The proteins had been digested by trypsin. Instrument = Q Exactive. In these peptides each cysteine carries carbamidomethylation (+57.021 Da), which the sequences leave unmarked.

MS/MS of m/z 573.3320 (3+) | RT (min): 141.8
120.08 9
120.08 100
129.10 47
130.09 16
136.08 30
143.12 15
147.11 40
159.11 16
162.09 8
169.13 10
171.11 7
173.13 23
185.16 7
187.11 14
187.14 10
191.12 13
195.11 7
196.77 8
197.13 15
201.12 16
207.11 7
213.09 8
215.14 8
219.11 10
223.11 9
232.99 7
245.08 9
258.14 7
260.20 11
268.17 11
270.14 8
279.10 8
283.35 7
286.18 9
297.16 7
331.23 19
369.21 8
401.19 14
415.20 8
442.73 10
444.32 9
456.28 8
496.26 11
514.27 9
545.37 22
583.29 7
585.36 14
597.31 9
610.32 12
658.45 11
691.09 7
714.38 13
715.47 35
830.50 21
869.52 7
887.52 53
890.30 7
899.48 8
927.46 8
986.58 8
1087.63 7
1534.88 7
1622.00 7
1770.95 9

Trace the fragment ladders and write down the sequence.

The precursor ion (m/z 573.3320, charge 3+) has a neutral mass of 1716.974 Da.

y series, reading in from the C-terminus, initial value water plus a proton (19.018):
y1 147.11: +128.09 = K
y2 260.20: +113.09 = L/I
y3 331.23: +71.03 = A
y4 444.32: +113.09 = L/I
y5 545.37: +101.05 = T
y6 658.45: +113.08 = L/I
y7 715.47: +57.02 = G
y8 830.50: +115.03 = D
y9 887.52: +57.02 = G
y10 986.58: +99.06 = V
y11 1087.63: +101.05 = T
The whole peptide (MH+) lies 630.35 above the last y ion, matching a stretch that the mass alone does not identify

The steps fix [gap 630.35]TVGDGLTLALK, where a mass stands for residues that they leave open. Mass does not tell L from I, so L stands for either.

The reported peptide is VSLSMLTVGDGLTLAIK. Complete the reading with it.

630.35: VSLSML, 630.341 by calculation
Calculated mass 1716.970 Da; observed 1716.974 Da.

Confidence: 99%
Marked peaks:
129.10,y1-H2O
130.09,y1-NH3
147.11,y1
159.11,a2
187.11,b2
258.14,int(TVG)
260.20,y2
268.17,int(TLA-H2O)
286.18,int(TLA)
331.23,y3
369.21,b4-H2O
444.32,y4
545.37,y5
658.45,y6
714.38,b7-H2O
715.47,y7
830.50,y8
887.52,y9
986.58,y10
1087.63,y11